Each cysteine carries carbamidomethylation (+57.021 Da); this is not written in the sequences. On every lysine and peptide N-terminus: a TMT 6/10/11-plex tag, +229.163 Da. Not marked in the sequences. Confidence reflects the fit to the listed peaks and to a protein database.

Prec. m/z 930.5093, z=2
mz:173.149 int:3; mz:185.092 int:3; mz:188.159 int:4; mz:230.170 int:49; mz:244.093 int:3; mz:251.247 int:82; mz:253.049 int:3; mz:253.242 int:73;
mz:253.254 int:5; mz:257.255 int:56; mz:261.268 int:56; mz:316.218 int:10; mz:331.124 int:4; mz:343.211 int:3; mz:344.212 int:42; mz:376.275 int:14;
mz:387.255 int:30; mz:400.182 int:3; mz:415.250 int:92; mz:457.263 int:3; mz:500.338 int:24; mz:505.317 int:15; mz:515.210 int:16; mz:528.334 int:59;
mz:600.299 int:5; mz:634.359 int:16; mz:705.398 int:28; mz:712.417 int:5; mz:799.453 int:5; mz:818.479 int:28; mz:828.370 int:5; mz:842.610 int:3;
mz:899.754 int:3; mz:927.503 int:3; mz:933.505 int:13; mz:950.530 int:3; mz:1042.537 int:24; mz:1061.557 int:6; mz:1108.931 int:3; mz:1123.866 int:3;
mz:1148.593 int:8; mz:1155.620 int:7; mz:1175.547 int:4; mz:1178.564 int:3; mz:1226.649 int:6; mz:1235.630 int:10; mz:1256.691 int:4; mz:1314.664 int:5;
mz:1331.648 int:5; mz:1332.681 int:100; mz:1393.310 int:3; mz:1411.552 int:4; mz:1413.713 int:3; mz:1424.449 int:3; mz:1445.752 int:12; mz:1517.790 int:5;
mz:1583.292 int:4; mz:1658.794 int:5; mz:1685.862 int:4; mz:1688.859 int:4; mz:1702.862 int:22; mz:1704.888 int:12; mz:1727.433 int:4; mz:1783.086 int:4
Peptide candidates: {"NALPSSQDIAEEK": "almost certain"}
Theoretical neutral mass: 1859.0042 Da
Share of listed intensity explained: 61%
Bond coverage: 12 of 12
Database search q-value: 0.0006
Protein's organism: Mytilus galloprovincialis
Order not shown by the fragments: none
What each peak is: 376.275 -> y(1), 505.317 -> y(2), 634.359 -> y(3), 705.398 -> y(4), 818.479 -> y(5), 933.505 -> y(6), 1061.557 -> y(7), 1148.593 -> y(8), 1235.630 -> y(9), 1332.681 -> y(10), 1445.752 -> y(11), 344.212 -> b(1), 415.250 -> b(2), 528.334 -> b(3), 712.417 -> b(5), 799.453 -> b(6), 927.503 -> b(7), 1042.537 -> b(8), 1155.620 -> b(9), 1226.649 -> b(10), 1314.664 -> y(10)-H2O, 316.218 -> a(1), 387.255 -> a(2), 500.338 -> a(3), 185.092 -> int PS, 244.093 -> int QD, 331.124 -> int SQD, 400.182 -> int PSSQ, 515.210 -> int PSSQD, 230.170 -> whole tag

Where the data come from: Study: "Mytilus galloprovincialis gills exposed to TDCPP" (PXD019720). Origin (species): Mytilus galloprovincialis. Sample details: run type: fraction series; material: gills; mixed conditions: control, solvent control (acetone) and TDCPP 10 µg/L at 7 and 28 days; extract: high pH reversed-phase peptide fraction; fraction: fraction 3. Digestion: trypsin. The peptides were measured on LTQ Orbitrap Elite.